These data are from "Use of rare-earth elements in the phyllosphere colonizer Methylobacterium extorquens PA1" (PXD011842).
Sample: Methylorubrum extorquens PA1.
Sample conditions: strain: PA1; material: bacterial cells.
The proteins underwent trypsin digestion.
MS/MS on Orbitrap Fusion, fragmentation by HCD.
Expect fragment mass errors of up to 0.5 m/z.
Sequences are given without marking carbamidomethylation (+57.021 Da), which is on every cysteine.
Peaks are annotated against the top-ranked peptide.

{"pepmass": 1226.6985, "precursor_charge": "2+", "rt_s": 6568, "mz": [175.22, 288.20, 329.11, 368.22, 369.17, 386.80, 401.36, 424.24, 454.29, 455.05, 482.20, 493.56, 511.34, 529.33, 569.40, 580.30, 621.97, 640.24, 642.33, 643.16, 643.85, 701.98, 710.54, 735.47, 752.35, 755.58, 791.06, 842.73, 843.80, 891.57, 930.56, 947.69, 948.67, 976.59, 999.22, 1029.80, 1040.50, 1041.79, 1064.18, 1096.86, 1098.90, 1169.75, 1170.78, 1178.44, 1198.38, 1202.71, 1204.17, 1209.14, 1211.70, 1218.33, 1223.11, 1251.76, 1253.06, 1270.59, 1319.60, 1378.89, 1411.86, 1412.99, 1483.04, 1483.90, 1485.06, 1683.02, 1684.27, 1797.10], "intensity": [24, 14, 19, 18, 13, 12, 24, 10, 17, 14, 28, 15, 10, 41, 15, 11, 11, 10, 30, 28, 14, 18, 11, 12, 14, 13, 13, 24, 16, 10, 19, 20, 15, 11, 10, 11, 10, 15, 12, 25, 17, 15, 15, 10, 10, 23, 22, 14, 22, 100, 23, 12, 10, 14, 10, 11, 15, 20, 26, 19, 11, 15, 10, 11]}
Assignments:
| m/z | ion |
|---|---|
| 175.22 | y1 |
| 288.20 | y2 |
| 401.36 | y3 |
| 529.33 | y4 |
| 642.33 | y5 |
| 755.58 | y6 |
| 842.73 | y7 |
| 1098.90 | y9 |
| 1169.75 | y10 |
| 1411.86 | y12 |
| 1683.02 | y15 |
| 329.11 | b3 |
| 1041.79 | b11 |
| 511.34 | y4-H2O |
| 368.22 | b4-H2O |
| 482.20 | b5-NH3 |
| 569.40 | b6-NH3 |
| 752.35 | b8-H2O |
| 1483.04 | y13 or b15 |
| 843.80 | y7 M+1 |
Assignment: QSLGISALSLANQAQQSILQLLR, probability 0.99
Modified residues: none
Calculated mass: 2451.3809 Da
Intensity explained: 35%
Neutral mass: 2451.382 Da